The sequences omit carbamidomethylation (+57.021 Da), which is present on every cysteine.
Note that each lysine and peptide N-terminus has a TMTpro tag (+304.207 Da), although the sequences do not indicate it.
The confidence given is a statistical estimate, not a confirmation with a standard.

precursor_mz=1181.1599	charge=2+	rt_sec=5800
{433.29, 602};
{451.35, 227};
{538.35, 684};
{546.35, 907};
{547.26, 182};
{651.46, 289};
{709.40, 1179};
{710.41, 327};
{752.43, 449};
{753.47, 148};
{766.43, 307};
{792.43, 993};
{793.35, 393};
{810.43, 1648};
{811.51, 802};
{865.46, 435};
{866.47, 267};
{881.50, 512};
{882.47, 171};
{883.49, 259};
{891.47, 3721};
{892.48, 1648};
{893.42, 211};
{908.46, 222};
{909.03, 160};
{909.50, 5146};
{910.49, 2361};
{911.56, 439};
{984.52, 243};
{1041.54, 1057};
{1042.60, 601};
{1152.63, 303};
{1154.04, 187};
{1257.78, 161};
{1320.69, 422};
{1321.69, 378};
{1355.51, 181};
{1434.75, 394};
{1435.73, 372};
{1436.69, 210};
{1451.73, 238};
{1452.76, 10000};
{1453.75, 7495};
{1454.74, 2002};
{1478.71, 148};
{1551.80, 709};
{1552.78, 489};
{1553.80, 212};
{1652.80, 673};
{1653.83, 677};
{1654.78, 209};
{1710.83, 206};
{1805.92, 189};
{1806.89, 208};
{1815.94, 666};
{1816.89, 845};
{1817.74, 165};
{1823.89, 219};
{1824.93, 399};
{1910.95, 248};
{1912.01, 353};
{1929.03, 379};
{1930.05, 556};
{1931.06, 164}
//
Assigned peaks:
y1 451.35
y2 538.35
b2 546.35
b2 isotope 547.26
y3 651.46
b3 709.40
b3 isotope 710.41
y4 752.43
y4 isotope 753.47
b4-18 792.43
b4 810.43
b4 isotope 811.51
y5-18 865.46
a5 881.50
y5 883.49
b5-18 891.47
y13^2+ 908.46
b5 909.50
b5 isotope 910.49
y6 984.52
y7 1041.54
y7 isotope 1042.60
y8-17 1152.63
b8 1320.69
b8 isotope 1321.69
y10-18 1434.75
y10 1452.76
y10 isotope 1453.75
b10 1478.71
y11 1551.80
y11 isotope 1552.78
y12 1652.80
y12 isotope 1653.83
b12 1710.83
b13-18 1805.92
y13 1815.94
y13 isotope 1816.89
b13 1823.89
b14 1910.95
y14-17 1912.01
y14 1929.03
y14 isotope 1930.05
Interpretation: QIYTVPWQGTMTLSK
Probability: 99%
PTMs: only the fixed ones | Theoretical neutral mass: 2360.3059 Da | Explained intensity: 84% | Cleavages seen: 12 of 14 | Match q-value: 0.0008 | Neutral mass: 2360.305 Da

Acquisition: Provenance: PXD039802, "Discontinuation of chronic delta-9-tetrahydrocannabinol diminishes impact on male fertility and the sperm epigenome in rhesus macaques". Organism(s): Macaca mulatta. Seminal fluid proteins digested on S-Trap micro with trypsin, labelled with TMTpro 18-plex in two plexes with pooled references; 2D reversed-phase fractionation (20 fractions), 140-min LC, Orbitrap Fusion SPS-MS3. Recorded for this sample: run type: fraction series; material: seminal fluid; mixed conditions: pre-THC, moderate THC, heavy THC and post-discontinuation samples plus pooled reference. The proteins were cleaved with trypsin. Instrument used: Orbitrap Fusion. Fragment masses are of low resolution, good to about 0.5 m/z.